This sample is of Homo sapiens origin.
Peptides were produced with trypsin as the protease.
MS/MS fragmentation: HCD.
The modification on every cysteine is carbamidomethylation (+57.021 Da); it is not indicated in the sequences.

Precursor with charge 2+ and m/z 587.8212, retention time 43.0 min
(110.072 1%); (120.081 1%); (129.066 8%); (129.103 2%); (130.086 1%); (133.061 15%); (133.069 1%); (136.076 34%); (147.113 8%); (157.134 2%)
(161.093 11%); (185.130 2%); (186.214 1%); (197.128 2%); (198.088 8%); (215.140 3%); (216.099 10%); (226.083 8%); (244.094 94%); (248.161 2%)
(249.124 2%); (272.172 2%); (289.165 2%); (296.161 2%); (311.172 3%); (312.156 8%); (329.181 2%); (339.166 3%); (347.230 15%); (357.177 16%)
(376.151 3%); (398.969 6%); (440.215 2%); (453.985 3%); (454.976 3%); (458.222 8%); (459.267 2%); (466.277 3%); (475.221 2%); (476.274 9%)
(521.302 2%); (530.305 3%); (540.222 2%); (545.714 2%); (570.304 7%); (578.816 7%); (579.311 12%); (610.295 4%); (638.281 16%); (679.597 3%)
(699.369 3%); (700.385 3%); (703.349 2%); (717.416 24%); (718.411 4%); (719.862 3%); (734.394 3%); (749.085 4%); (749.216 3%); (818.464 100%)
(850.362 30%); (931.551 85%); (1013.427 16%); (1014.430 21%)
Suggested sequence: N(+0.98)QITQLESLK 0.90 or NQ(+0.98)ITQLESLK 0.10
Too few site-determining ions to place the modification firmly.
PTMs: deamidation on N1
Molecular formula: C50H87N13O19
Calculated mass: 1173.6241 Da
Share of listed intensity explained: 64%
From protein: Centrosomal protein of 55 kDa (CEP55, Q53EZ4)
Organism: Homo sapiens
Neutral mass: 1173.628 Da
Assignments, taking the likeliest candidate: y1 +K 147.11; y3 +SL 347.23; y4 +E 476.27; y6 +QL 717.42; y7 +T 818.46; y8 +I 931.55; y8++ 466.28; y9++ +Q 530.31; b2 +N(+0.98)Q 244.09; b3 +I 357.18; b4 +T 458.22; b6 +QL 699.37; y1-H2O 129.10; y1-NH3 130.09; y6-NH3 700.39; y9-H2O++ 521.30; b2-H2O 226.08; b3-H2O 339.17; b4-H2O 440.22; a2 216.10; a3 329.18; precursor-H2O++ 578.82; precursor-NH3++ 579.31; internal IT-H2O 197.13; internal IT 215.14